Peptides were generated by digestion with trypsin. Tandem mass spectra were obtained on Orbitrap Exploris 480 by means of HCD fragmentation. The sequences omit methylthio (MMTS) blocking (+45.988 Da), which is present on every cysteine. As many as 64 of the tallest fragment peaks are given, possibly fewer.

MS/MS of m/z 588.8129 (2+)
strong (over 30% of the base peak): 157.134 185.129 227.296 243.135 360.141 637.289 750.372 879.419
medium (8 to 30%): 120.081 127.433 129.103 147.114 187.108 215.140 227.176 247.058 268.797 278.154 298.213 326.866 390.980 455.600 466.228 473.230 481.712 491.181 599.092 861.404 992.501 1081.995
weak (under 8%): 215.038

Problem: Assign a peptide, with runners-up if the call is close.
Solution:
  ALIELPCIMK | near certain

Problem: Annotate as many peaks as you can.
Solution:
y1-H2O: 129.10
y1: 147.11
a2: 157.13
b2: 185.13
int(IE-CO): 215.14
int(LI): 227.18
int(IE): 243.14
int(PC): 247.06
y2: 278.15
b3: 298.21
int(LPC): 360.14
int(LPCI): 473.23
int(PCIM): 491.18
y5: 637.29
y6: 750.37
y7-H2O: 861.40
y7: 879.42
y8: 992.50

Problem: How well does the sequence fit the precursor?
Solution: With a calculated m/z of 588.8131, the error comes to -0.3 ppm.